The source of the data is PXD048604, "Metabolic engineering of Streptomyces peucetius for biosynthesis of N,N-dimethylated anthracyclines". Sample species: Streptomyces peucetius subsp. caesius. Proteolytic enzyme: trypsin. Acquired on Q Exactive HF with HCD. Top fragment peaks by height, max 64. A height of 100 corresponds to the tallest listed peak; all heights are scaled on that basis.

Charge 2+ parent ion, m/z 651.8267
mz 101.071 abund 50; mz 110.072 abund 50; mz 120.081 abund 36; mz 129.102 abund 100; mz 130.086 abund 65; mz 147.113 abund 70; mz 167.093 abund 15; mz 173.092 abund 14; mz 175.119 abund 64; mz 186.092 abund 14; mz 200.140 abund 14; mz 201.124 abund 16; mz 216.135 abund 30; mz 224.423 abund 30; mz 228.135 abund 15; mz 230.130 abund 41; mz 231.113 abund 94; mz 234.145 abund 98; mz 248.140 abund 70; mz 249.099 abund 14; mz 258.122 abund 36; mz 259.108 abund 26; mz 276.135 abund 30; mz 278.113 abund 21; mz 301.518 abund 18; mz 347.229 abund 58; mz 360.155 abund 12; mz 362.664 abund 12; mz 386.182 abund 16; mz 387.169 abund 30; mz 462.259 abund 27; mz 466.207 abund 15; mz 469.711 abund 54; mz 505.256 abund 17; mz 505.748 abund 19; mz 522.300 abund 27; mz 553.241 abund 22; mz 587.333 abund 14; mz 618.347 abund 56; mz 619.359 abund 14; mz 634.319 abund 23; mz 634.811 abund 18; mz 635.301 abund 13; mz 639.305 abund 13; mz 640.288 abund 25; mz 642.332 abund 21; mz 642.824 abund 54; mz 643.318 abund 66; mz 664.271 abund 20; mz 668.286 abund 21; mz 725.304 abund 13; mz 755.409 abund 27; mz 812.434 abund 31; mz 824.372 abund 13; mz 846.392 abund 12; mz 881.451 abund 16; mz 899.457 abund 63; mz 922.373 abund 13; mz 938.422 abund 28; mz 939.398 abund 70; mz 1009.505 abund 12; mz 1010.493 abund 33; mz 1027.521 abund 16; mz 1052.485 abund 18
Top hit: QFQSGHGVDLSK
Probability: 99%
Calculated mass: 1301.6364 Da | Explained intensity: 70% | Protein match: Chaperone protein DnaK (dnaK, A0ABY6IB50) | Location: 213-224 | Measured neutral mass: 1301.639 Da | Stretches of unproven order: Q1-F2, G7-V8
Fragment annotation:
mz,ion
101.071,a1
110.072,imm. H
120.081,imm. F
129.102,y1-H2O
130.086,y1-NH3
147.113,y1
201.124,internal-LS
216.135,y2-H2O
234.145,y2
248.140,a2
258.122,b2-H2O
259.108,b2-NH3
276.135,b2
347.229,y3
362.664,b7-H2O^2+
386.182,b3-H2O
387.169,b3-NH3
462.259,y4
469.711,b9-H2O^2+
505.256,y10-H2O^2+
505.748,y10-NH3^2+
618.347,y6
642.824,precursor-H2O^2+
643.318,precursor-NH3^2+
668.286,b6-NH3
725.304,b7-NH3
755.409,y7
812.434,y8
824.372,b8-NH3
881.451,y9-H2O
899.457,y9
938.422,b9-H2O
939.398,b9-NH3
1009.505,y10-H2O
1010.493,y10-NH3
1027.521,y10
1052.485,b10-NH3